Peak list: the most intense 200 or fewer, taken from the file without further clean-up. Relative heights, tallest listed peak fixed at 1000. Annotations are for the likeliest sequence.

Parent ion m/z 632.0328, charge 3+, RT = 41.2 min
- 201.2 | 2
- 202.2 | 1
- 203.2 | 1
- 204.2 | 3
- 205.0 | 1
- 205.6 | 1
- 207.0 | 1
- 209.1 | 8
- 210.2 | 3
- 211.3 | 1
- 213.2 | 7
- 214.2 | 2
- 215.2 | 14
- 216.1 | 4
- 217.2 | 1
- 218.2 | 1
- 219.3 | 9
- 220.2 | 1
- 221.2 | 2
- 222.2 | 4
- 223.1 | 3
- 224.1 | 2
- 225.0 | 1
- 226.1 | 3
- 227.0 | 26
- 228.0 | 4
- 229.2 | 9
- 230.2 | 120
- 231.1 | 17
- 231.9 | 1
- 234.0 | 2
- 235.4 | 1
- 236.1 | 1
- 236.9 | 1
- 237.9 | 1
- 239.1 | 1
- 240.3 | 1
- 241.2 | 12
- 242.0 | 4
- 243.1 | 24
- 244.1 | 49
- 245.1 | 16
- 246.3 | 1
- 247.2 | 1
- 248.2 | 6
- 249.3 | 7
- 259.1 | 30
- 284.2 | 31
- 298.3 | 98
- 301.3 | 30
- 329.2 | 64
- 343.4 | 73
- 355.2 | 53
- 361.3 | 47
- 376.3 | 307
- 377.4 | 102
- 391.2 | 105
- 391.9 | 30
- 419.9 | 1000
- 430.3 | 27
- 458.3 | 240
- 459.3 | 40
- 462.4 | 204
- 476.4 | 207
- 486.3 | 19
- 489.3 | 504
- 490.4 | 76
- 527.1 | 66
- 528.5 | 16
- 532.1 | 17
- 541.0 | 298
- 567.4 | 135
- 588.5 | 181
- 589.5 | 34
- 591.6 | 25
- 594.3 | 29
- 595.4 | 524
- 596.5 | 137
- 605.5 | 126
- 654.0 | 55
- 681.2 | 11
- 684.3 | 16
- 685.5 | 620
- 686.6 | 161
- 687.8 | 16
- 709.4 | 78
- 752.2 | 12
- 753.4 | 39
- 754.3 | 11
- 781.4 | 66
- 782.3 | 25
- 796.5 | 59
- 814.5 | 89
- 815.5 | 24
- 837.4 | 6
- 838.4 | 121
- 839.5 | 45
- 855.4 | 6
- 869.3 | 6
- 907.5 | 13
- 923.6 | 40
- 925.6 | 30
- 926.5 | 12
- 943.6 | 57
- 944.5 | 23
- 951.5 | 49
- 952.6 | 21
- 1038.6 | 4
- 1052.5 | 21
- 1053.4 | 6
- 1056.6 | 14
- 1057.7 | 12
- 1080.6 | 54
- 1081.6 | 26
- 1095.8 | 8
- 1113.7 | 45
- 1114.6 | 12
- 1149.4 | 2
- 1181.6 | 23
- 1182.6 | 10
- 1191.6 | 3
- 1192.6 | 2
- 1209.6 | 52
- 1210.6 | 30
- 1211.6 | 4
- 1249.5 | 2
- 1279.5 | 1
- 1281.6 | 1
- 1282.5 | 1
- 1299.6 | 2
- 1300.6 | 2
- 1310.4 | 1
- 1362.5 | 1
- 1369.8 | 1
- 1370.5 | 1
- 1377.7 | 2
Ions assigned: 376.3 y_1 | 489.3 y_2 | 588.5 y_3 | 685.5 y_4 | 343.4 y_4²⁺ | 814.5 y_5 | 943.6 y_6 | 1113.7 y_8 | 329.2 b_1 | 458.3 b_2 | 595.4 b_3 | 298.3 b_3²⁺ | 781.4 b_4 | 391.2 b_4²⁺ | 838.4 b_5 | 419.9 b_5²⁺ | 951.5 b_6 | 476.4 b_6²⁺ | 1080.6 b_7 | 541.0 b_7²⁺ | 1209.6 b_8 | 605.5 b_8²⁺ | 654.0 b_9²⁺ | 796.5 y_5-H2O | 925.6 y_6-H2O | 301.3 a_1 | 430.3 a_2 | 567.4 a_3 | 753.4 a_4 | 377.4 y_1 M+1 | 459.3 b_2 M+1 | 490.4 y_2 M+1 | 589.5 y_3 M+1 | 596.5 b_3 M+1 | 686.6 y_4 M+1 | 782.3 b_4 M+1 | 815.5 y_5 M+1 | 839.5 b_5 M+1 | 926.5 y_6-H2O M+1 | 944.5 y_6 M+1 | 952.6 b_6 M+1 | 1081.6 b_7 M+1 | 1114.6 y_8 M+1 | 1210.6 b_8 M+1
Proposed peptides:
1. [+229.1629]-VEHWGLEEPVLK[+229.1629]: 99%
Mods: a TMT 6/10/11-plex tag on the N-terminus and a TMT 6/10/11-plex tag on K12
Chemical formula: C83[13C]8H142N18[15N]2O23
Error: -0.0 ppm
Bonds covered: 11 of 11
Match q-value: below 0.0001

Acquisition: The sample was taken from Mus musculus. Mice were treated with chemotherapy (doxorubicin, cyclophosphamide and paclitaxel) to relate intestinal inflammation, gut microbiome changes and cognitive changes. Proteins were quantified in one TMT multiplex combining treated and control samples, split into basic-pH super-fractions. Cleavage enzyme: trypsin. Spectra were acquired on Orbitrap Eclipse. MS2 resolution: low (0.5 m/z tolerance).